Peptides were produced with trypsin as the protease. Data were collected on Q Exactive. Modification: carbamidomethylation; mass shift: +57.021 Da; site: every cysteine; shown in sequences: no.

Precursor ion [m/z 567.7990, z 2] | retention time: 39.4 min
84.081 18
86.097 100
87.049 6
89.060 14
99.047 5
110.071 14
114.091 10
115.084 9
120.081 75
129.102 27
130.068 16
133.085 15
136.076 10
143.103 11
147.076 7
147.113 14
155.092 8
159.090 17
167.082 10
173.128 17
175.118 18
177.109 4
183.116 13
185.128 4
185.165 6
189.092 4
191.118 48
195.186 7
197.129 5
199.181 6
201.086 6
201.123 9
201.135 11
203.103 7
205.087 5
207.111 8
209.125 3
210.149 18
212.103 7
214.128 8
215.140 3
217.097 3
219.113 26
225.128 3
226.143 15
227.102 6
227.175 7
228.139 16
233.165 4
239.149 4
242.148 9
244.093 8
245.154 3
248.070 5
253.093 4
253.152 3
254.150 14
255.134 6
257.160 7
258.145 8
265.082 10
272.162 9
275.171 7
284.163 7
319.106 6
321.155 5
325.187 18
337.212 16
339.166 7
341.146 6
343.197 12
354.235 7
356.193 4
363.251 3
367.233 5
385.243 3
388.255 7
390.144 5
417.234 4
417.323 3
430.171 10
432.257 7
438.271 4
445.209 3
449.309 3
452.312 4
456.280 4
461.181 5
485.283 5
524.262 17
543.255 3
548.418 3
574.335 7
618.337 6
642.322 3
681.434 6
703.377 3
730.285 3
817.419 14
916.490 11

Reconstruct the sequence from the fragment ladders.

From precursor m/z 567.7990 and charge 2+, the neutral mass comes to 1133.583 Da.

y ladder (C-terminus first), start = water + proton (19.018):
y1 147.113: +128.095 = K
y2 275.171: +128.058 = Q
y3 388.255: +113.084 = L/I
y4 574.335: +186.080 = W
y5 703.377: +129.042 = E
y6 817.419: +114.042 = N
y7 916.490: +99.071 = V
Remaining mass between the last y ion and MH+: 218.10 = a gap consistent with A + F

That gives [gap 218.10]VNEWLQK; these steps do not settle the rest. Any L could be I.

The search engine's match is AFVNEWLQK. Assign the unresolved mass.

AF weighs 218.106, for the gap of 218.10.
The whole peptide comes to 1133.587 Da, against 1133.583 measured.

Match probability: 0.99
What each peak is:
86.097  immonium L/I
120.081  immonium F
191.118  a2
129.102  y1-H2O
219.113  b2
84.081  immonium K-NH3
159.090  immonium W
817.419  y6
147.113  y1
916.490  y7
430.171  internal NEW
258.145  y2-NH3
574.335  y4
388.255  y3
257.160  y2-H2O
275.171  y2
703.377  y5
543.255  b5-H2O